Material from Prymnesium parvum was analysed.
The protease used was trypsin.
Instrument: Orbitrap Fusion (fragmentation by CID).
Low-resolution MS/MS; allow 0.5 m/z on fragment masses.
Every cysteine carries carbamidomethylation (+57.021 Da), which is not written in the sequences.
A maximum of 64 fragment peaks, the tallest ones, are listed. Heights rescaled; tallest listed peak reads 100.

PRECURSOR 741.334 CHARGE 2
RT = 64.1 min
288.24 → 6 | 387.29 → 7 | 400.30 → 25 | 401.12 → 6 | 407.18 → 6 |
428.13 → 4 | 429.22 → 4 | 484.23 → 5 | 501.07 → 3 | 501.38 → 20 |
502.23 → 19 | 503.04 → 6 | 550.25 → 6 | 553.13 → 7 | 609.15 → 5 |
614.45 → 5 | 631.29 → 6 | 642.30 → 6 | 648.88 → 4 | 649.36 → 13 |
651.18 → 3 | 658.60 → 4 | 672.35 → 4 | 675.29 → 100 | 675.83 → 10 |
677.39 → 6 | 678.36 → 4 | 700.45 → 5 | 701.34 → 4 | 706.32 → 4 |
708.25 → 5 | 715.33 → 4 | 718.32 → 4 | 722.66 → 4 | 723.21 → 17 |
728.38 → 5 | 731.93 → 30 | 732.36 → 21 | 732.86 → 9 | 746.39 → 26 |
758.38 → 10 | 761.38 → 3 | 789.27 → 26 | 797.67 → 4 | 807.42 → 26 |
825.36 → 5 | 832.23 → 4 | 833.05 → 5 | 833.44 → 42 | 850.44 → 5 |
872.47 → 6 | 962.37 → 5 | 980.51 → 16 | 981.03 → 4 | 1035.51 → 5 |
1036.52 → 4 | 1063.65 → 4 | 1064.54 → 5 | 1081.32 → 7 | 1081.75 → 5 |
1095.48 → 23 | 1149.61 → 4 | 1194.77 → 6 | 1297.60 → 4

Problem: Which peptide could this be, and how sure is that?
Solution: TGEVDFSAPGNTMR [secure, 99%]

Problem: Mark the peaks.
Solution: [(387.29, "b4"), (407.18, "y3"), (484.23, "b5-H2O"), (502.23, "b5"), (503.04, "b5 iso1"), (631.29, "b6-H2O"), (649.36, "b6"), (675.29, "y6"), (718.32, "b7-H2O"), (728.38, "y7-H2O"), (731.93, "parent-H2O++"), (746.39, "y7"), (789.27, "b8-H2O"), (807.42, "b8"), (833.44, "y8"), (980.51, "y9"), (1095.48, "y10")]

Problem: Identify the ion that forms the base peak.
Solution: What appears at m/z 675.29 is y6, namely the last 6 residues (PGNTMR), charge 1+.

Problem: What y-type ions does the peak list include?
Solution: y3, y6, y7, y8, y9 and y10.

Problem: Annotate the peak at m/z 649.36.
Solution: The peak at m/z 649.36 is the ion b6, which here means the first 6 residues (TGEVDF), charge 1+.

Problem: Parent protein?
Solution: Uncharacterized protein (AB1Y20_005558, A0AB34J546), residues 25 to 38.